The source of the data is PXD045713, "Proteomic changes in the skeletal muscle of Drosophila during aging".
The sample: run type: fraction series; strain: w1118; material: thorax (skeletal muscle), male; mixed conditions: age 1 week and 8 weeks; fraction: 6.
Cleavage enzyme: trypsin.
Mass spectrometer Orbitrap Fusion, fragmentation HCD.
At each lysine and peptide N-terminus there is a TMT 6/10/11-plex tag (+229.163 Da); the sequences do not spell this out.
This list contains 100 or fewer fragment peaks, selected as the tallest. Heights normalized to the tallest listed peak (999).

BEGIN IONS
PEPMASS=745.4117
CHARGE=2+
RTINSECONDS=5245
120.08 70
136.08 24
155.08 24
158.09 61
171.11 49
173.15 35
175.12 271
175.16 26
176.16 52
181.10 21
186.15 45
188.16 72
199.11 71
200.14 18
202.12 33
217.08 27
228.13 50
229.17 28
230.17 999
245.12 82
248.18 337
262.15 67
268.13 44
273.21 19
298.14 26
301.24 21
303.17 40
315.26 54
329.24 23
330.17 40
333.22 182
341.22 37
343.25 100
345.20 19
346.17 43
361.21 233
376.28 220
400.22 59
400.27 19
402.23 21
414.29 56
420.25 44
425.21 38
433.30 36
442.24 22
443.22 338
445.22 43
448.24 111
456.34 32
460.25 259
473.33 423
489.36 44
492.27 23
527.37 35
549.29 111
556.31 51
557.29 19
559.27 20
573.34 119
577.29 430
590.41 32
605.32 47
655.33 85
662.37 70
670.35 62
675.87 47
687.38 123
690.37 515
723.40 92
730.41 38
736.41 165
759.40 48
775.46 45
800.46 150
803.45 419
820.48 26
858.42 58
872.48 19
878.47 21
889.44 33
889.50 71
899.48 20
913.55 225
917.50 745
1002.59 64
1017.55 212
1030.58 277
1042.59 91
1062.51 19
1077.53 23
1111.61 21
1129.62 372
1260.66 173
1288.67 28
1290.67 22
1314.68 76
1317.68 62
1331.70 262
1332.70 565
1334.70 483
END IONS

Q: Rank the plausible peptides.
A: MSELLNLPTSR
Confidence: 0.90

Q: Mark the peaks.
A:
158.09	y1-NH3
171.11	internal PT-CO
175.12	y1
181.10	internal PT-H2O
199.11	internal PT
200.14	internal LN-CO
217.08	internal SE
228.13	internal LN
230.17	intact tag
245.12	y2-NH3
262.15	y2
330.17	internal SEL
333.22	a1
341.22	internal LLN
346.17	y3-NH3
361.21	b1
420.25	a2
442.24	y4-H2O
443.22	y4-NH3
448.24	b2
460.25	y4
549.29	a3
556.31	y5-NH3
559.27	b3-H2O
573.34	y5
577.29	b3
662.37	a4
670.35	y6-NH3
687.38	y6
690.37	b4
736.41	precursor-H2O^2
775.46	a5
800.46	y7
803.45	b5
889.50	a6
899.48	b6-H2O
913.55	y8
917.50	b6
1002.59	a7
1030.58	b7
1042.59	y9
1111.61	y10-H2O
1129.62	y10